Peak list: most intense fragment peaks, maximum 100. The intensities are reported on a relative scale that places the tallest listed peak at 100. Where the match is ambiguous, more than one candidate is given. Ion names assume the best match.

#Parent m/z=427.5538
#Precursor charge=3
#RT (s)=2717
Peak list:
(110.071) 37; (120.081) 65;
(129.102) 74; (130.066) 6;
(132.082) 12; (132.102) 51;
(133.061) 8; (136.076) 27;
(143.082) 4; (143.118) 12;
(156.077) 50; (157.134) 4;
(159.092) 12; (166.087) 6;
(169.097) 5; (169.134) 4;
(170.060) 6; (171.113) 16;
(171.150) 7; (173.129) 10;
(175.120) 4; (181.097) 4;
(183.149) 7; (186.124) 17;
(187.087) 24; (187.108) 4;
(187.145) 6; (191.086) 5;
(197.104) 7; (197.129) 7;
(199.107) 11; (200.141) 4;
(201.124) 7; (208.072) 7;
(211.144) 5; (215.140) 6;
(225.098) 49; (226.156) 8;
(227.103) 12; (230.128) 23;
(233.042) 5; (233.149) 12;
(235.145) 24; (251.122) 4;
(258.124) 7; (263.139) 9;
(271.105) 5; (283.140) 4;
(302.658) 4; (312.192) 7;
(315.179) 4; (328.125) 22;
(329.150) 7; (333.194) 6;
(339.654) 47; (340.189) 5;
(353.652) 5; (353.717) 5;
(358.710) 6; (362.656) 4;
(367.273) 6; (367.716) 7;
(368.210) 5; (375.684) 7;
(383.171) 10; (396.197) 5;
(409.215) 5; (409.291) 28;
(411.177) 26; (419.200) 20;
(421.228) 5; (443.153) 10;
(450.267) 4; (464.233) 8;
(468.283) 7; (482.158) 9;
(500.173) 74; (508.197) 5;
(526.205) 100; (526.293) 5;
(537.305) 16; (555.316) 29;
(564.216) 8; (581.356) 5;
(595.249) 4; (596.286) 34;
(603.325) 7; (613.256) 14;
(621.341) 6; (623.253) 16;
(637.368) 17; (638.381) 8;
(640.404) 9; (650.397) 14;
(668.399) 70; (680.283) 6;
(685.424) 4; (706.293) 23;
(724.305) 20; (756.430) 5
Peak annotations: [(156.077, "y1"), (271.105, "y2"), (328.125, "y3"), (443.153, "y4"), (500.173, "y5"), (613.256, "y6"), (226.156, "b2"), (468.283, "b4"), (555.316, "b5"), (668.399, "b6"), (482.158, "y5-H2O"), (595.249, "y6-H2O"), (169.097, "b3-H2O 2+"), (450.267, "b4-H2O"), (537.305, "b5-H2O"), (640.404, "a6"), (340.189, "int(PEL)"), (110.071, "imm. H")]
Best match: KPELSLLGDGDH - 0.99
Mods: none
Matched intensity: 25%
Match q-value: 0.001
Source protein: Isoamyl acetate-hydrolyzing esterase 1 homolog (IAH1, Q2TAA2)
Taxon: Homo sapiens
Observed mass: 1279.640 Da
Residues whose order the peaks leave open: K1-P2, E3-L4

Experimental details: Species listed for the study: Escherichia coli and Homo sapiens. Experimental condition: strain: A549; material: cells. Peptides analyzed as is, no protease digest. Precursors were fragmented using HCD; instrument: Orbitrap Exploris 480.